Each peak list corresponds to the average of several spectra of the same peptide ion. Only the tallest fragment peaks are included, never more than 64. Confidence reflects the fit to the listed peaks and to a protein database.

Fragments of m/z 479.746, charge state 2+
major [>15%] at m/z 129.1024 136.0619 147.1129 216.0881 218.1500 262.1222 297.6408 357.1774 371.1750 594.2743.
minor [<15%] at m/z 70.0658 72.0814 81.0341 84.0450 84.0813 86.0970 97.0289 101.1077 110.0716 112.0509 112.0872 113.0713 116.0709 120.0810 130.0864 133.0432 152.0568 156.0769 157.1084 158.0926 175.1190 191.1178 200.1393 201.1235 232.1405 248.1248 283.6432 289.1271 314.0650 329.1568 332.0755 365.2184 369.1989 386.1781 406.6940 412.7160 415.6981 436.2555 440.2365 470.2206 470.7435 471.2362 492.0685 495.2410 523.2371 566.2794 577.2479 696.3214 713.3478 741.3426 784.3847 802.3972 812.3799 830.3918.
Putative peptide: RGDGHAFAK
Confidence: confident, 99%
Monoisotopic mass: 957.4781 Da
Matched intensity: 58%
Residues whose order the peaks leave open: R1-D3
Marked peaks: 147.1129 [y1 +K], 218.1500 [y2 +A], 365.2184 [y3 +F], 436.2555 [y4 +A], 329.1568 [b3 +RGD], 386.1781 [b4 +G], 523.2371 [b5 +H], 262.1222 [b5++], 594.2743 [b6 +A], 297.6408 [b6++], 741.3426 [b7 +F], 371.1750 [b7++], 812.3799 [b8 +A], 406.6940 [b8++], 129.1024 [y1-H2O], 130.0864 [y1-NH3], 200.1393 [y2-H2O], 201.1235 [y2-NH3], 577.2479 [b6-NH3], 289.1271 [b6-NH3++], 495.2410 [a5], 566.2794 [a6], 713.3478 [a7], 784.3847 [a8], 470.7435 [p-H2O++], 471.2362 [p-NH3++], 84.0813 [imm(K-NH3)], 101.1077 [imm(K)], 110.0716 [imm(H)], 112.0872 [imm(R-NH3)], 120.0810 [imm(F)]

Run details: Organism(s): Escherichia coli. Note that fragmentation was by HCD.